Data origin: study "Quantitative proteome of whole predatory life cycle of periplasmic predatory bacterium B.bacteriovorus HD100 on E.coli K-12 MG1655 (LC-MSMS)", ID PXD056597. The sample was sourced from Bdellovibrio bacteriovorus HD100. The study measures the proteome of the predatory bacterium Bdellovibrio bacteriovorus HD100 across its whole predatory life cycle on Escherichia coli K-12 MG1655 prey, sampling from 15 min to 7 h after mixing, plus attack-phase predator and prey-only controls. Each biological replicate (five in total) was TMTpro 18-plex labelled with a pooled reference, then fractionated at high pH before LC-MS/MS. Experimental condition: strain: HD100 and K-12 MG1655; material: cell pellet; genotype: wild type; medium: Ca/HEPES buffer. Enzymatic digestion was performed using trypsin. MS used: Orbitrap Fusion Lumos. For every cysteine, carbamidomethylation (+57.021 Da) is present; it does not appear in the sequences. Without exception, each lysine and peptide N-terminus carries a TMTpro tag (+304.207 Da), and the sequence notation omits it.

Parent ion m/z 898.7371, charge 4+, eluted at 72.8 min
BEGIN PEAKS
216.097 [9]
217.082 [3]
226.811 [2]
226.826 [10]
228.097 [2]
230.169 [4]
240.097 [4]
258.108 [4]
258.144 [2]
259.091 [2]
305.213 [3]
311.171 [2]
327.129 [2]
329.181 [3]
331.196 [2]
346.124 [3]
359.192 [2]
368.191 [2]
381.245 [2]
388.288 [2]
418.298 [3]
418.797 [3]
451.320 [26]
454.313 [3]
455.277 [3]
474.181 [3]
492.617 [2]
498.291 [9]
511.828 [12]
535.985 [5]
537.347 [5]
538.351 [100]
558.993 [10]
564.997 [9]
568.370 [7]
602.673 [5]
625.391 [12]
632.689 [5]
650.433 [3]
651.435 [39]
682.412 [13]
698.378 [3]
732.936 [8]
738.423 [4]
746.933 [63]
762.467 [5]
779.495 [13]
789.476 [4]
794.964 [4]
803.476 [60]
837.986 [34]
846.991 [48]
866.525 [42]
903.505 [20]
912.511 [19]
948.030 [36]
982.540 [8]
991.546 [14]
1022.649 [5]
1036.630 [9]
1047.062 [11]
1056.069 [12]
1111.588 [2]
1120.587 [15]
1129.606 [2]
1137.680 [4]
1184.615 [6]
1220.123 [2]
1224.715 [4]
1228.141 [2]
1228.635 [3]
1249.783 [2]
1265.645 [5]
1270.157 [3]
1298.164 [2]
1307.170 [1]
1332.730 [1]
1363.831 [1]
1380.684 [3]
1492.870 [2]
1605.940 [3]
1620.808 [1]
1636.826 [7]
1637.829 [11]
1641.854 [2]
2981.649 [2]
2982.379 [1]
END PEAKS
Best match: KVADLNNEISMASEEQSTGISQISK
Reliability: 99%
Runners-up: nothing close
Chemical formula: C134[13C]21H262N34[15N]6O53S
Monoisotopic mass: 3590.9283 Da
Mass error: -2.5 ppm
Cleavages seen: 23 of 24
Species: Bdellovibrio bacteriovorus
Ions assigned: 451.320 (y1); 538.351 (y2); 651.435 (y3); 779.495 (y4); 866.525 (y5); 1036.630 (y7); 1137.680 (y8); 1224.715 (y9); 418.797 (b2++); 454.313 (b3++); 1022.649 (b4); 511.828 (b4++); 568.370 (b5++); 1249.783 (b6); 625.391 (b6++); 682.412 (b7++); 1492.870 (b8); 746.933 (b8++); 1605.940 (b9); 803.476 (b9++); 846.991 (b10++); 912.511 (b11++); 948.030 (b12++); 991.546 (b13++); 1056.069 (b14++); 1120.587 (b15++); 1184.615 (b16++); 1228.141 (b17++); 1307.170 (b19++); 762.467 (y4-NH3); 381.245 (y4-H2O++); 738.423 (b8-NH3++); 794.964 (b9-NH3++); 837.986 (b10-H2O++); 903.505 (b11-H2O++); 982.540 (b13-H2O++); 1047.062 (b14-H2O++); 1111.588 (b15-H2O++); 1298.164 (b19-H2O++); 216.097 (int(QS)); 217.082 (int(SE)); 240.097 (int(EQ-H2O)); 258.108 (int(EQ)); 258.144 (int(GIS)); 259.091 (int(EE)); 311.171 (int(ISQ-H2O)); 329.181 (int(ISQ)); 346.124 (int(SEE)); 359.192 (int(STGI)); 474.181 (int(SEEQ)); 305.213 (whole tag); 1228.635 (b17++ M+1)